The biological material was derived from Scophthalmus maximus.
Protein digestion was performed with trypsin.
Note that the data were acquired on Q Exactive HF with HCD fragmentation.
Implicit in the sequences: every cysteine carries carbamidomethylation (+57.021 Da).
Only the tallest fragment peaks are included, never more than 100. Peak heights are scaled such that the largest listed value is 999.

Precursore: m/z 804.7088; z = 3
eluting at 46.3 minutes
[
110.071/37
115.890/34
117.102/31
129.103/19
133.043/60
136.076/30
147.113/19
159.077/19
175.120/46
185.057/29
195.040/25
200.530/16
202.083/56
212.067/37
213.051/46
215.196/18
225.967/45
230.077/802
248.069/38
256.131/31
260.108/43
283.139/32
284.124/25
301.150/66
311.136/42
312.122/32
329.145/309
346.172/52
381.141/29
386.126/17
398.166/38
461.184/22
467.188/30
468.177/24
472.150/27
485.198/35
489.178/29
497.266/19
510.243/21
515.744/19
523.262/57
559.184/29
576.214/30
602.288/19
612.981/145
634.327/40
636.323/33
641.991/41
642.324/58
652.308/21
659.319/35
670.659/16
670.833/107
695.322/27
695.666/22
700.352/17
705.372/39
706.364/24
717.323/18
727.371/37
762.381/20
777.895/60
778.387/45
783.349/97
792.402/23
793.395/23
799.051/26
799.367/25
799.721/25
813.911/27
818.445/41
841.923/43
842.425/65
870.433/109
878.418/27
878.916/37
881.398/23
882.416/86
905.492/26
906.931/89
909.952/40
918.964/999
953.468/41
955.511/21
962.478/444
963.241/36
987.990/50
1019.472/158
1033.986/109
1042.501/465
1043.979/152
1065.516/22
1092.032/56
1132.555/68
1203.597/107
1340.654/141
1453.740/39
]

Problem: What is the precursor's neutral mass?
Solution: First m/z − 1.00728, then × 3: 2411.105 Da.

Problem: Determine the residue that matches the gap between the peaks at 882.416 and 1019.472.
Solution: Observed 137.056, residue mass 137.059, matched to histidine (H).

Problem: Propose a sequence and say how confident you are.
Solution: DNVCSPGGATIHALHVMESGGFR, 0.99

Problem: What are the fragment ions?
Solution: 175.12 -> y1 | 523.26 -> y5 | 652.31 -> y6 | 783.35 -> y7 | 882.42 -> y8 | 1019.47 -> y9 | 510.24 -> y9 2+ | 1132.56 -> y10 | 1203.60 -> y11 | 1340.65 -> y12 | 670.83 -> y12 2+ | 1453.74 -> y13 | 727.37 -> y13 2+ | 777.90 -> y14 2+ | 841.92 -> y16 2+ | 870.43 -> y17 2+ | 918.96 -> y18 2+ | 962.48 -> y19 2+ | 1042.50 -> y20 2+ | 1092.03 -> y21 2+ | 230.08 -> b2 | 329.15 -> b3 | 489.18 -> b4 | 576.21 -> b5 | 909.95 -> y18-H2O 2+ | 953.47 -> y19-H2O 2+ | 1033.99 -> y20-NH3 2+ | 212.07 -> b2-H2O | 213.05 -> b2-NH3 | 311.14 -> b3-H2O | 312.12 -> b3-NH3 | 472.15 -> b4-NH3 | 559.18 -> b5-NH3 | 202.08 -> a2 | 301.15 -> a3 | 461.18 -> a4 | 248.07 -> internal CS | 260.11 -> internal VC | 283.14 -> internal PGGA | 110.07 -> Imm-H | 133.04 -> Imm-C(cam) | 842.43 -> y16 2+ iso1

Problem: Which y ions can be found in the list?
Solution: y1, y5, y6, y7, y8, y9, y10, y11, y12, y13, y14, y16, y17, y18, y19, y20 and y21.

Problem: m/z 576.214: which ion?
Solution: That peak, m/z 576.214, is b5: the first 5 residues (DNVCS), charge 1+.